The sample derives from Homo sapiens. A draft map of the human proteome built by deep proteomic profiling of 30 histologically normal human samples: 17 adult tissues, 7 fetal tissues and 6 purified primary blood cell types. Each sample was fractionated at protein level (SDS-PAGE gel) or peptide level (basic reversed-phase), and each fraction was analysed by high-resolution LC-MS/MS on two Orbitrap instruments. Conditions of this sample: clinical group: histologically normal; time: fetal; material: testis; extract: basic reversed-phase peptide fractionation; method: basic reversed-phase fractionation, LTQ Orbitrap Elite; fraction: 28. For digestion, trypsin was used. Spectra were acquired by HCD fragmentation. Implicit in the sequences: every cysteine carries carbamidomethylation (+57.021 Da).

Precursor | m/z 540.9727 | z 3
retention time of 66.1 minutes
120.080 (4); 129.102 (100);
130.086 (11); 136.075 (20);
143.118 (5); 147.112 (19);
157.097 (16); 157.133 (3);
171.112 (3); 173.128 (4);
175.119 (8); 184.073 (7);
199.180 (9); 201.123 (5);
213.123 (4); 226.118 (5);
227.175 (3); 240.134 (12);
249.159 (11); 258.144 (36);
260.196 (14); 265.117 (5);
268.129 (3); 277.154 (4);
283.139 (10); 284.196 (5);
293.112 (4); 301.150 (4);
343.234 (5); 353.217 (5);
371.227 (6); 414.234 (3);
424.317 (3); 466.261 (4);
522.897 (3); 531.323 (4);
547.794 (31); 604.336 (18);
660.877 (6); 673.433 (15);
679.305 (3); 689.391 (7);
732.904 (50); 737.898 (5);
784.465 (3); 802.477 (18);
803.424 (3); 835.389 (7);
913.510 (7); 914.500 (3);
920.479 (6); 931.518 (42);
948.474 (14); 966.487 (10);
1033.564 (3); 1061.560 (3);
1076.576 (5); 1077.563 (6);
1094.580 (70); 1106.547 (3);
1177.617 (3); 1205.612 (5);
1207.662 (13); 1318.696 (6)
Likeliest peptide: [Carbamyl]-ISGLIYEETRGVLK (confident, 99%)
Modifications: carbamylation on the N-terminus
Calculated monoisotopic mass: 1619.8883 Da
Backbone bonds with an ion: 11 of 13
From protein: Histone H4 (H4C1, P62805)
Protein's organism: Homo sapiens
Explained peaks: 129.102 (a1) | 130.086 (y1-NH3) | 136.075 (imm. Y) | 143.118 (internal GL-CO) | 147.112 (y1) | 157.097 (b1) | 171.112 (internal GL) | 199.180 (internal LI-CO) | 226.118 (b2-H2O) | 227.175 (internal LI) | 240.134 (internal SGL-H2O) | 249.159 (internal IY-CO) | 258.144 (internal SGL) | 260.196 (y2) | 265.117 (internal YE-CO) | 277.154 (internal IY) | 283.139 (b3-H2O) | 284.196 (internal GLI) | 293.112 (internal YE) | 301.150 (b3) | 371.227 (internal SGLI) | 414.234 (b4) | 466.261 (y8(2+)) | 547.794 (y9(2+)) | 604.336 (y10(2+)) | 660.877 (y11(2+)) | 673.433 (y6) | 689.391 (y12(2+)) | 732.904 (y13(2+)) | 737.898 (b13(2+)) | 784.465 (y7-H2O) | 802.477 (y7) | 913.510 (y8-H2O) | 931.518 (y8) | 1076.576 (y9-H2O) | 1077.563 (y9-NH3) | 1094.580 (y9) | 1177.617 (a10) | 1205.612 (b10) | 1207.662 (y10)